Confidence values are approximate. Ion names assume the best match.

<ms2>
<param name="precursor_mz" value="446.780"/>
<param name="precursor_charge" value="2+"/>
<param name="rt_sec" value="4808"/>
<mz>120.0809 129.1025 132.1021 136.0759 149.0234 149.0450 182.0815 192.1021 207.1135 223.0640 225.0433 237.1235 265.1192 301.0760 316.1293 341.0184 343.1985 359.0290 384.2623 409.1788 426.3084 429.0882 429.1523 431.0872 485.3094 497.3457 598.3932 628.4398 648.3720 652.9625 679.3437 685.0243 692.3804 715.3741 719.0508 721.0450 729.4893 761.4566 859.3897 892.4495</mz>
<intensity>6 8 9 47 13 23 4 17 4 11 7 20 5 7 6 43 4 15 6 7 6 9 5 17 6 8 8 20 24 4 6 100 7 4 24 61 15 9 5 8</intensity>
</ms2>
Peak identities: 132.1021 [y1], 628.4398 [y6], 729.4893 [y7], 265.1192 [b2], 648.3720 [b6], 761.4566 [b7], 237.1235 [a2], 384.2623 [AKIA internal], 426.3084 [KIAL internal], 136.0759 [imm(Y)]
Proposed peptide: YTAKIALL (highly likely) / YTVVKGII (less likely)
More than one sequence is compatible with the scan.
Chemical formula: C43H73N9O11; Bonds covered: 4 of 7; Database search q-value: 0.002; From protein: Ezrin (EZR, P15311); Protein positions: 424-431; Organism: Homo sapiens; Precursor neutral mass: 891.545 Da; Order not fixed by the main ion series: A3-A6

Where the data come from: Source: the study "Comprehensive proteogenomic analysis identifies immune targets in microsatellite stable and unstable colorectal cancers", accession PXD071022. Biological source: Homo sapiens. HLA class I immunopeptidomics of primary colorectal tumours was combined with matched RNA-seq. The aim was to find tumour-associated and aberrantly expressed tumour-specific antigens, and to test whether microsatellite-stable tumours are antigen poor compared with microsatellite-unstable ones. Each tumour gave one immunoprecipitation, injected twice. Recorded for this sample: material: primary tumor tissue (colon); clinical group: gastrointestinal stromal tumor; extract: HLA class I peptides (W6/32 immunoprecipitation). The analysis was done without digesting the sample with a protease. Spectrometer: Orbitrap Ascend.